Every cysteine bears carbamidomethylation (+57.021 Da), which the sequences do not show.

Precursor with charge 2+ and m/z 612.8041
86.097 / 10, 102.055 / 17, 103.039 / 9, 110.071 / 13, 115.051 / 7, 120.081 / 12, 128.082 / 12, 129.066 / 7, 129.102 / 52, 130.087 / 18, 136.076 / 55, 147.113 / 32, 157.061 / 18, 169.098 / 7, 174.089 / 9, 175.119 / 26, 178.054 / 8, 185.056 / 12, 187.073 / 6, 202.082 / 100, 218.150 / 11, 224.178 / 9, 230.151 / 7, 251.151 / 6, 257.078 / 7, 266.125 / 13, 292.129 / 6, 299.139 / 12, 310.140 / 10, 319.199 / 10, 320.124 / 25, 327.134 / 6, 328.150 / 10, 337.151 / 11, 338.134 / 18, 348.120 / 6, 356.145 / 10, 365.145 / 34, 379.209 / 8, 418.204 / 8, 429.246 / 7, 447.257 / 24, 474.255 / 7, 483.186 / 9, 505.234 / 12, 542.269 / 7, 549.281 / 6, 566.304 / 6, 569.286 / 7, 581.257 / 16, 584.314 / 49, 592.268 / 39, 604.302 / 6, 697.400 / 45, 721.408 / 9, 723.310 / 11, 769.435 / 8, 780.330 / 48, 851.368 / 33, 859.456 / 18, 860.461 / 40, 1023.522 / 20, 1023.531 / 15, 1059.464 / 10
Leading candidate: SNYYLHQTAK
Est. probability: 99%
Modifications: none
Precursor error: +0.1 ppm
Bond coverage: 9 of 9
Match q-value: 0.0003
Taxon: Saccharomyces cerevisiae
Neutral mass: 1223.594 Da
Labelled peaks:
  147.113 y(1)
  218.150 y(2)
  319.199 y(3)
  447.257 y(4)
  584.314 y(5)
  697.400 y(6)
  860.461 y(7)
  1023.522 y(8)
  569.286 y(9)^2
  202.082 b(2)
  365.145 b(3)
  129.102 y(1)-H2O
  130.087 y(1)-NH3
  429.246 y(4)-H2O
  566.304 y(5)-H2O
  185.056 b(2)-NH3
  348.120 b(3)-NH3
  174.089 a(2)
  337.151 a(3)
  251.151 internal LH
  266.125 internal HQ
  299.139 internal YY-CO
  327.134 internal YY
  379.209 internal LHQ
  542.269 internal YLHQ
  86.097 imm(L/I)
  110.071 imm(H)
  136.076 imm(Y)

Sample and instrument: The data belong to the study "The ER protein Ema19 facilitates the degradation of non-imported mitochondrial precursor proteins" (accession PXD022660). The study covers Chlamydomonas reinhardtii and Saccharomyces cerevisiae. Conditions of this sample: material: cell lysate; medium: full medium with 2% glucose; extract: GFP-Trap co-immunoprecipitation, on-bead tryptic digest. Digestion enzyme: trypsin. Acquisition instrument: Q Exactive HF. The peak lists were processed by MaxQuant, which moves fragments of known charge to their 1+ m/z.